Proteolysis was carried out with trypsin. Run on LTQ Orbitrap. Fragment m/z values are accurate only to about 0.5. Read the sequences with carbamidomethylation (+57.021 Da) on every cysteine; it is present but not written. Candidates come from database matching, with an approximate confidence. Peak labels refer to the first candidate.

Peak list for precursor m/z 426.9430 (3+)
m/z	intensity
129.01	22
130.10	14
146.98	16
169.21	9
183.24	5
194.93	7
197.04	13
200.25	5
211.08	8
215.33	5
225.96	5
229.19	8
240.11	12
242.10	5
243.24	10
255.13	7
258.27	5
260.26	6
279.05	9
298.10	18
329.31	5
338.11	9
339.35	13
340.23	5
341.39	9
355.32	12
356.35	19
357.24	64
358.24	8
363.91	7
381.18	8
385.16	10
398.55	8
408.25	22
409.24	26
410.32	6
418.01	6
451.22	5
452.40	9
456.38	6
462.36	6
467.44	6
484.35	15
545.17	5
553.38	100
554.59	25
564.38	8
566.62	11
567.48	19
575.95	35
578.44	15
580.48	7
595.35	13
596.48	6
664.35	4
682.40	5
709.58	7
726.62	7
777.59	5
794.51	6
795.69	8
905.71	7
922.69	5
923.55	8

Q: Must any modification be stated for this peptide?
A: No, none.

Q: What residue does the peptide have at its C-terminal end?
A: It is lysine (K).

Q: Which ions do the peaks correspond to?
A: 146.98 [y(1)]; 260.26 [y(2)]; 338.11 [b(3)-H2O]; 339.35 [y(3)-H2O or b(3)-NH3]; 356.35 [b(3)]; 357.24 [y(3)]; 358.24 [y(3) M+1]; 363.91 [b(6)²⁺]; 398.55 [y(7)²⁺]; 456.38 [y(4)]; 484.35 [b(4)]; 553.38 [y(5)]; 575.95 [y(10)²⁺]; 682.40 [y(6)]; 726.62 [b(6)]; 795.69 [y(7)]; 922.69 [b(8)]; 923.55 [y(8)]

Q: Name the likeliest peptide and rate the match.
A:
  KNIKLEPVPLK (99%)

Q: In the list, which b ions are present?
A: b3, b4, b6 and b8.

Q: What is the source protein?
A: Protein flightless-1 homolog (Flii, Q9JJ28), residues 628 to 638.